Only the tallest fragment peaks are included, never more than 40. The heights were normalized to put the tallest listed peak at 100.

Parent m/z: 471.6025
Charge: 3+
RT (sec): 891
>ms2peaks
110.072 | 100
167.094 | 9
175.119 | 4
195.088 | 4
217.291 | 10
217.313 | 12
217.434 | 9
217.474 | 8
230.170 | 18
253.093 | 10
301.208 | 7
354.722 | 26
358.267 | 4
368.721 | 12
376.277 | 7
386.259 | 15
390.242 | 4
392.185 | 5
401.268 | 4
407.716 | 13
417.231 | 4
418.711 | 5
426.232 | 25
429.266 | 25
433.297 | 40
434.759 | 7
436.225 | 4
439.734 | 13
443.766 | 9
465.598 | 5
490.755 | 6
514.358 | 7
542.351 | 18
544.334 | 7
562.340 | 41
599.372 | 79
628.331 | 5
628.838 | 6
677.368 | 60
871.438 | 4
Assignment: (+229.16)-AQLGHDEGK(+229.16), high
Elemental formula: C55[13C]8H103N15[15N]2O19; Theoretical neutral mass: 1411.7825 Da; Mass error: +2.2 ppm; Explained intensity: 78%; Neutral mass: 1411.786 Da; Residues whose order the peaks leave open: none
Fragment annotation: 110.072 is imm(H), 167.094 is internal GH-CO, 195.088 is internal GH, 230.170 is cleaved tag, 253.093 is internal HD, 301.208 is b1, 358.267 is y1-H2O, 368.721 is b5²⁺, 376.277 is y1, 401.268 is a2, 407.716 is y5²⁺, 417.231 is b6-H2O²⁺, 426.232 is b6²⁺, 429.266 is b2, 433.297 is y2, 436.225 is y6²⁺, 465.598 is prec-H2O³⁺, 490.755 is b7²⁺, 514.358 is a3, 542.351 is b3, 544.334 is y3-H2O, 562.340 is y3, 599.372 is b4, 677.368 is y4

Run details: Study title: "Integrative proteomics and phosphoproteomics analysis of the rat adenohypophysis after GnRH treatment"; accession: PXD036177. Sample origin: Rattus norvegicus. Sample details: material: adenohypophysis; multiplexed conditions: negative control and GnRH (gonadorelin) treated. Digestion of the proteins employed trypsin. The instrument in this experiment was Q Exactive HF; ions were fragmented by HCD.